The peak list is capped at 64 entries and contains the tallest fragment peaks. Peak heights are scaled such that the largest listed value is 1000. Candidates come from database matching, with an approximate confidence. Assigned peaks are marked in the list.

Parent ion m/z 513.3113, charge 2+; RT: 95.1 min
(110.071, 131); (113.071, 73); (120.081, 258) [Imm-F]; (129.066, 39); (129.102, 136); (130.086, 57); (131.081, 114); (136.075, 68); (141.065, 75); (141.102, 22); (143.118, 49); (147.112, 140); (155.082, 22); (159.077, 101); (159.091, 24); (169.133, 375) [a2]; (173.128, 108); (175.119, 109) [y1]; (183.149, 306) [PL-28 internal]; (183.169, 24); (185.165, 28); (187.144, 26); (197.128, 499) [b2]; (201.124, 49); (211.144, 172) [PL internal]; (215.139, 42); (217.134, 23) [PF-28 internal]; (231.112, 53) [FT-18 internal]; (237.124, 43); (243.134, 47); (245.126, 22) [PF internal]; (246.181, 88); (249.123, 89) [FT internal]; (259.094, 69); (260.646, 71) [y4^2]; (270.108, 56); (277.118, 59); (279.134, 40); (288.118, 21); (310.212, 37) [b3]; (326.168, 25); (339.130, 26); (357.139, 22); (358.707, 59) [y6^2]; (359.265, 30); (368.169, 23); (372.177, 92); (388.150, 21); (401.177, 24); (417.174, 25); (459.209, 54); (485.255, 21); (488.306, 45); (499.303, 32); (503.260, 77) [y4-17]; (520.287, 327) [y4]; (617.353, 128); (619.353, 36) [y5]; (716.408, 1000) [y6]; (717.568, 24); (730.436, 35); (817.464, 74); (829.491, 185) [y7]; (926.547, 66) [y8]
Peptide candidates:
  VPLPVPFTR (prob. 99%)
Formula: C50H80N12O11 | Theoretical neutral mass: 1024.6070 Da | Mass error: +1.1 ppm | Cleavages seen: 6 of 8 | Protein match: Ribosomal large subunit pseudouridine synthase D (rluD, Q1LNP0) | Protein positions: 324-332 | Organism: Cupriavidus metallidurans | Precursor neutral mass: 1024.608 Da | Residues whose order the peaks leave open: P6-T8

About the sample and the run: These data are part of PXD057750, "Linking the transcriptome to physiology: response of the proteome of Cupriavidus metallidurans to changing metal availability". The analysed material came from Cupriavidus metallidurans CH34. Proteolysis: trypsin. Instrument: Orbitrap Exploris 480; fragmentation: HCD.